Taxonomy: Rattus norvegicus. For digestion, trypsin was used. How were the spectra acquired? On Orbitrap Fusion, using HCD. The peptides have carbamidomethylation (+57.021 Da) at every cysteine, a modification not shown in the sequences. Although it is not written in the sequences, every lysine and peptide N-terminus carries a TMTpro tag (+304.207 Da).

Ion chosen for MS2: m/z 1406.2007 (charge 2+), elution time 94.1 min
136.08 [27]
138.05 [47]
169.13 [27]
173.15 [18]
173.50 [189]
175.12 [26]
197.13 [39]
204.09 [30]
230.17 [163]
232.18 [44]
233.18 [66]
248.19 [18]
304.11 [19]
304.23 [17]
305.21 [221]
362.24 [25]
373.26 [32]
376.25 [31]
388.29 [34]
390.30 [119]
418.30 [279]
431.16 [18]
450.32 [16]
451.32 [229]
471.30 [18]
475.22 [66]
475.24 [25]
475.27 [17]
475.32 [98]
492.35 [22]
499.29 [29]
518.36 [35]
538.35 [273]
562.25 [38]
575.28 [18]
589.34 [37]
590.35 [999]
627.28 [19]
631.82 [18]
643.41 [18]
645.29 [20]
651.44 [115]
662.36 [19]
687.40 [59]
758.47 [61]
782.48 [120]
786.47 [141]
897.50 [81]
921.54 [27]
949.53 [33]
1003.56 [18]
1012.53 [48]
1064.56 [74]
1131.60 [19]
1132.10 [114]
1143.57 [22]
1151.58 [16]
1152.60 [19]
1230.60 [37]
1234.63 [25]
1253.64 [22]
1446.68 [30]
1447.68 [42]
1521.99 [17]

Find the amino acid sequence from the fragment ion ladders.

The precursor is at m/z 1406.2007, its charge is 2+, and its neutral mass is 2810.387 Da.

y ions: C-terminus first, starting mass water plus a proton (19.018):
y1 451.32: +432.30 = K(+304.21)
y2 538.35: +87.03 = S
y3 651.44: +113.09 = L/I
y4 782.48: +131.04 = M
y5 897.50: +115.02 = D
y6 1012.53: +115.03 = D
y7 1143.57: +131.04 = M
y8 1230.60: +87.03 = S
y10 1446.68: +216.08 = a gap that could be D + T, or E + S
Subtract the last y ion from the whole peptide (MH+): 1364.71 = an unassigned stretch

b ladder, read from the N-terminal end, beginning with a proton (1.007):
b1 418.30: +417.29 = L/I with the terminal +304.21
b2 475.32: +57.02 = G
b3 590.35: +115.03 = D
b4 687.40: +97.05 = P
b5 786.47: +99.07 = V
b6 949.53: +163.06 = Y
b7 1064.56: +115.03 = D
b8 1151.58: +87.02 = S

Joining the ladders at b 1151.58 and y 1446.68: 214.14 = a gap that could be L/I + T

What the steps support is LGDPVYDS[214.14][216.08]SMDDMLSK; they leave the rest open. Each L may be isoleucine.

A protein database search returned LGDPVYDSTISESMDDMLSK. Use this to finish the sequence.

214.14 = TI (calculated 214.132)
216.08 = SE (calculated 216.075)
The whole peptide comes to 2810.385 Da, against 2810.387 measured.

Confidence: high, 99%
Explained peaks: y1 451.32; y2 538.35; y3 651.44; y4 782.48; y5 897.50; y6 1012.53; y7 1143.57; y8 1230.60; y10 1446.68; b1 418.30; b2 475.32; b3 590.35; b4 687.40; b5 786.47; b6 949.53; b7 1064.56; b8 1151.58; b9-H2O 1234.63; a1 390.30; a5 758.47; a6 921.54; internal-PV-CO 169.13; internal-PV 197.13; internal-DST 304.11; internal-DPVY 475.22; internal-PVYDS 562.25; imm. Y 136.08; intact tag 305.21; b8+i 1152.60; y10+i 1447.68